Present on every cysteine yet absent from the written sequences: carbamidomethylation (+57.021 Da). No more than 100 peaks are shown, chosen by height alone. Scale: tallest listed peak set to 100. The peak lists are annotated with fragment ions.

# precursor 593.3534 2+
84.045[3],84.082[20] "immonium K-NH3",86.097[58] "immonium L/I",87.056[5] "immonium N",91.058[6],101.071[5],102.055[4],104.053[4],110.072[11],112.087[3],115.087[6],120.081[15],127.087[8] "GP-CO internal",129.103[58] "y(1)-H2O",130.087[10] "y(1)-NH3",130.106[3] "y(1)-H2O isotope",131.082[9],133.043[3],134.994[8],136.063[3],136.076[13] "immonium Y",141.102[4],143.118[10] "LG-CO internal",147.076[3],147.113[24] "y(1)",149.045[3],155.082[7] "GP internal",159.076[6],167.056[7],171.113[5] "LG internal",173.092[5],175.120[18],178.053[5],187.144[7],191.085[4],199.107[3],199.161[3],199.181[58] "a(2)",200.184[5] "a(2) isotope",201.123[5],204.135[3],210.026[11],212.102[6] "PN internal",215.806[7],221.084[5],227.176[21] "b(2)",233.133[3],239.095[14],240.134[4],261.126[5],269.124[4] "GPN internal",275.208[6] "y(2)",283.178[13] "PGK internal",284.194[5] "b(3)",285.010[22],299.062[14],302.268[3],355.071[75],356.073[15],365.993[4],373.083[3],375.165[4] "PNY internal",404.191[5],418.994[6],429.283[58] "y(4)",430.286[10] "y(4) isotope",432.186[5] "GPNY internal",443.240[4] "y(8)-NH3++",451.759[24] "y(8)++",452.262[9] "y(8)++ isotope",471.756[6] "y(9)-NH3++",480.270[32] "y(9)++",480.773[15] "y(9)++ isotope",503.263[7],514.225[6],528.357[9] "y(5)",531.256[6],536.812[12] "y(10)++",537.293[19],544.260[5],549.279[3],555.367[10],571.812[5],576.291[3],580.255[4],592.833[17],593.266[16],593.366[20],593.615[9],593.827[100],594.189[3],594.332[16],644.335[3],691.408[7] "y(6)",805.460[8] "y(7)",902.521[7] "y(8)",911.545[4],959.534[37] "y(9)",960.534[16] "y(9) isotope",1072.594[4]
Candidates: {"ILGPNYVPGKK": 0.99}
Modifications: none; Calculated monoisotopic mass: 1184.6917 Da; Backbone bonds with an ion: 9 of 10; Taxon: Ectocarpus siliculosus; Observed mass: 1184.692 Da

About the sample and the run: Sample species: Ectocarpus siliculosus. Recorded for this sample: strain: Ec32; material: histones from isolated nuclei; extract: acid-extracted histones, SDS-PAGE gel band, protease digest. Protease for the digest: trypsin. For these measurements the instrument was Q Exactive HF-X and fragmentation was done by HCD.